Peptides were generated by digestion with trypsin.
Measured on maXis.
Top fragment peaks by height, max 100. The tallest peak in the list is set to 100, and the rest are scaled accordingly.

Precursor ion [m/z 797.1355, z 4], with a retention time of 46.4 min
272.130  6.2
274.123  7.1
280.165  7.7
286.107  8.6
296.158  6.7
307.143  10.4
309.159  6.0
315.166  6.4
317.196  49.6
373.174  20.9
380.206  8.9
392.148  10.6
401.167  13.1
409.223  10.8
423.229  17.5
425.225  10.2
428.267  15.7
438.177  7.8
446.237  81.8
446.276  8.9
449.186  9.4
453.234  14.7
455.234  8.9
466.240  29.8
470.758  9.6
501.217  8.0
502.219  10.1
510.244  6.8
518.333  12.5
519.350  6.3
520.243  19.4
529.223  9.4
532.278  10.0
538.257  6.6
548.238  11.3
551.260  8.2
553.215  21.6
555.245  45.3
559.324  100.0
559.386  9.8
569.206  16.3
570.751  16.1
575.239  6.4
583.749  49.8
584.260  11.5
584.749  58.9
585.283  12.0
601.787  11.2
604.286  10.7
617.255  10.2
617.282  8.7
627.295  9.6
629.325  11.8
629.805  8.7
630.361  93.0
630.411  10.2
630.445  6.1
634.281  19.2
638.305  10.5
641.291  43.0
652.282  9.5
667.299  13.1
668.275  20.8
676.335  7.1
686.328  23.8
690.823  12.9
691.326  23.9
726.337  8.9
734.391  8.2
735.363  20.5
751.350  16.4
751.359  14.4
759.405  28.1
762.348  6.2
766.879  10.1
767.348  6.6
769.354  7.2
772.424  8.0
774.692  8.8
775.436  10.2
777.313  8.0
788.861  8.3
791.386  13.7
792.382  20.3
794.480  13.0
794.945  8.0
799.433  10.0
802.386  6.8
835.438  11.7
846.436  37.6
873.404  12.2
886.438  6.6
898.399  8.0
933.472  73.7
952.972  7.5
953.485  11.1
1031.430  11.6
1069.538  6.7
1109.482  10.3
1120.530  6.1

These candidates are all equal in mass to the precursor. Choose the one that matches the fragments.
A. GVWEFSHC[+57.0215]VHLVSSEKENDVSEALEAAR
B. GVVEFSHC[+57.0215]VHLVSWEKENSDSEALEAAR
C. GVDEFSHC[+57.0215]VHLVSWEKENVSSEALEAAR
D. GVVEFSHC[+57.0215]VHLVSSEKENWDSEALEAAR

C
Matched b and y fragment ions: 9 for A, 9 for B, 17 for C and 9 for D.

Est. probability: 99%
Peaks accounted for:
y5²⁺ 280.165
y3 317.196
a4 373.174
y7²⁺ 380.206
internal DEF 392.148
b4 401.167
y4 446.237
a5 520.243
b5 548.238
y5 559.324
b10²⁺ 584.749
b6-H2O 617.255
y12-NH3²⁺ 629.805
y6 630.361
b11²⁺ 641.291
b12²⁺ 690.823
y7 759.405
y14²⁺ 766.879
y8 846.436
y9 933.472
y17²⁺ 952.972
b9 1031.430
y19-NH3²⁺ 1069.538